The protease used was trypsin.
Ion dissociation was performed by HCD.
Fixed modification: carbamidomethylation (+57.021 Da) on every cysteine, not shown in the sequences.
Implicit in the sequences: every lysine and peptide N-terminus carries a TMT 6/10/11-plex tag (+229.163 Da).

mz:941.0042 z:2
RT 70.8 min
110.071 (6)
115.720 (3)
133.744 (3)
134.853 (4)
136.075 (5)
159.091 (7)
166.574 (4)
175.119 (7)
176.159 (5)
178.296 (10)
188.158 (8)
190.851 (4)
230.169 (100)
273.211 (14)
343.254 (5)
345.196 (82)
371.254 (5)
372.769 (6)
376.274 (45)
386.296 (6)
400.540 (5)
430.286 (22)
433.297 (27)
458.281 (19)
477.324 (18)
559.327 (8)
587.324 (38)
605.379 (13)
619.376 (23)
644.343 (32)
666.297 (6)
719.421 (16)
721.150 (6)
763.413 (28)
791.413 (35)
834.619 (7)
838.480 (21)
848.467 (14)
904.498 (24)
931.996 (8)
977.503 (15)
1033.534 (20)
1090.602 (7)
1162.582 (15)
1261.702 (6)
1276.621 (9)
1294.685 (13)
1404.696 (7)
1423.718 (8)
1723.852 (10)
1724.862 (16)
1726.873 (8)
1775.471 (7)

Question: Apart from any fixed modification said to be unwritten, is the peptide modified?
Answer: No, nothing to report.

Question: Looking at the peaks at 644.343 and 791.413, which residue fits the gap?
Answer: The spacing of 147.070 matches phenylalanine (F), whose residue mass is 147.068.

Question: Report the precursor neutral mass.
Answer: Result 1879.994 Da; calc: (m/z − 1.00728) × 2.

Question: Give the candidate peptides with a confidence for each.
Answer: DIEGFLEENQTK (prob. 99%)

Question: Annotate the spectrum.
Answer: {"230.169": "tag ion", "345.196": "b1", "376.274": "y1", "430.286": "a2", "458.281": "b2", "477.324": "y2", "559.327": "a3", "587.324": "b3", "605.379": "y3", "644.343": "b4", "719.421": "y4", "763.413": "a5", "791.413": "b5", "848.467": "y5", "904.498": "b6", "931.996": "parent-H2O 2+", "977.503": "y6", "1033.534": "b7", "1090.602": "y7", "1162.582": "b8", "1276.621": "b9", "1294.685": "y9", "1404.696": "b10", "1423.718": "y10"}

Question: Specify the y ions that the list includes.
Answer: y1, y2, y3, y4, y5, y6, y7, y9 and y10.